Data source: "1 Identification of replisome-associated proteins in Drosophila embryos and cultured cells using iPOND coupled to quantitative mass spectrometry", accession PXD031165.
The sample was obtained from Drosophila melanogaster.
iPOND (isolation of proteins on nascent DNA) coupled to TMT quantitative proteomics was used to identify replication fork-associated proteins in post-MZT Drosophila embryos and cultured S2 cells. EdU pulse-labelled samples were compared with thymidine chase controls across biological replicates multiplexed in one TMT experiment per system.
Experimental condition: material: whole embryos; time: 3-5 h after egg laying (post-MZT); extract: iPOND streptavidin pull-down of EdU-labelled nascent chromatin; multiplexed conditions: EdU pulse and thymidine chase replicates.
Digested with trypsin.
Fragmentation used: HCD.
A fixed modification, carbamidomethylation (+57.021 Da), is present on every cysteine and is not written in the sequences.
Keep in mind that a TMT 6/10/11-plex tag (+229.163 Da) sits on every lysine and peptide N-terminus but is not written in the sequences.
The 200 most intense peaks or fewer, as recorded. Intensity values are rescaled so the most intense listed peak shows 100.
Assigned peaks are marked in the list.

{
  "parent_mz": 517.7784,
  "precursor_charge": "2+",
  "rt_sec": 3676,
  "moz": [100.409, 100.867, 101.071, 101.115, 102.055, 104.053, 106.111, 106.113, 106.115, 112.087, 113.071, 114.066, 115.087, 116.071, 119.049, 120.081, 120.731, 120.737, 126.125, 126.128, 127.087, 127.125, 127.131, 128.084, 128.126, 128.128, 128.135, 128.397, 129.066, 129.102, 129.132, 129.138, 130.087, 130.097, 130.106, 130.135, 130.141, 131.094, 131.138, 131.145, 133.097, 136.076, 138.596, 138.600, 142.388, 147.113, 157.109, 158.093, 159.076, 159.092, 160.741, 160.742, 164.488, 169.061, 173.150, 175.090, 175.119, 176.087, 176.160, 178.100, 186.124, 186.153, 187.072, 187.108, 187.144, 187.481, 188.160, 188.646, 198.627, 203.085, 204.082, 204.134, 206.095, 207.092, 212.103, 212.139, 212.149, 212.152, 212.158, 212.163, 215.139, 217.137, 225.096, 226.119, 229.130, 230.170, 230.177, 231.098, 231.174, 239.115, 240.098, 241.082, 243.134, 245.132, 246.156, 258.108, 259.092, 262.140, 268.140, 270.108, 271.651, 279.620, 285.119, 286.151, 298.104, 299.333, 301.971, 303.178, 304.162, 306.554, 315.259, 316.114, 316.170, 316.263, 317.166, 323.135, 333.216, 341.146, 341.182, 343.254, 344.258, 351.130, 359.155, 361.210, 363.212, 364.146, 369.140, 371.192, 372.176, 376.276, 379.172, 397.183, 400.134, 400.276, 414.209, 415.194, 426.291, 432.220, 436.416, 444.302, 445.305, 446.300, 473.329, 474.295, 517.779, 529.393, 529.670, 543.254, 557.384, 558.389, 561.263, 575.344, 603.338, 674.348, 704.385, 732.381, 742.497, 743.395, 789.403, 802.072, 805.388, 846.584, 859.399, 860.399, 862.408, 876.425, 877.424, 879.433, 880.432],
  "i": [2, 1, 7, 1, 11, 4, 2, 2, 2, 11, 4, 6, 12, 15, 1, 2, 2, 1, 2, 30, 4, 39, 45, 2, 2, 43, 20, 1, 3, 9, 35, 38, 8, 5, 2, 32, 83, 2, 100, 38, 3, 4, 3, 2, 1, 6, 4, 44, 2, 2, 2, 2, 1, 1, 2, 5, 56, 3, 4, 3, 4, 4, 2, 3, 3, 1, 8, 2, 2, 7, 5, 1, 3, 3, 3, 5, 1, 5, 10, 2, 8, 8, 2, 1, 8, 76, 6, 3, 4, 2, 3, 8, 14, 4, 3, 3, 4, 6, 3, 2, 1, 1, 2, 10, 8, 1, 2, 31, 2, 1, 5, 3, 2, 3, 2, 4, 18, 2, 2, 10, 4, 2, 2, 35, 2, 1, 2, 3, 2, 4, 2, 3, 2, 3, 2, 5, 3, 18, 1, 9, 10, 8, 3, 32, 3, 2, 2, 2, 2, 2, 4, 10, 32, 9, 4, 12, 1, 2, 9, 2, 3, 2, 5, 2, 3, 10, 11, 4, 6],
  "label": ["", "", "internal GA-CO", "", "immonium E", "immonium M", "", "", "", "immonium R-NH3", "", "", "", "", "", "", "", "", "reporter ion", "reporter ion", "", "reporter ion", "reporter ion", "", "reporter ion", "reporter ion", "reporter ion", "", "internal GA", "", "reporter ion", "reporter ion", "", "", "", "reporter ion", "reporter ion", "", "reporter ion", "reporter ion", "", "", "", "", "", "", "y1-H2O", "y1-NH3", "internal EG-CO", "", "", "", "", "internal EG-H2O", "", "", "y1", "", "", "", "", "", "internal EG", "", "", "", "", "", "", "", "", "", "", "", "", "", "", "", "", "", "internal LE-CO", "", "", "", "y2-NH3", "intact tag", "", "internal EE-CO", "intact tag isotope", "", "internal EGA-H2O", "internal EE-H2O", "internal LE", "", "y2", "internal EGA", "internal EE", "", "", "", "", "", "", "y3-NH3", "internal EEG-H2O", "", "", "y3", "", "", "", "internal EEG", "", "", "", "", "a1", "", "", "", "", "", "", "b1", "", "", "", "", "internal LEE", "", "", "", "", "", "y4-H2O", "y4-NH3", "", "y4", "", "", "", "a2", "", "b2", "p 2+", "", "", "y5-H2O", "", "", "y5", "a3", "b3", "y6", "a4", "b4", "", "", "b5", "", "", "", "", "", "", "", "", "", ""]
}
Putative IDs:
1. MLEEGAR - secure, 99%
Calculated monoisotopic mass: 1033.5429 Da; Cleavages seen: 6 of 6; Neutral mass: 1033.542 Da; Stretches of unproven order: none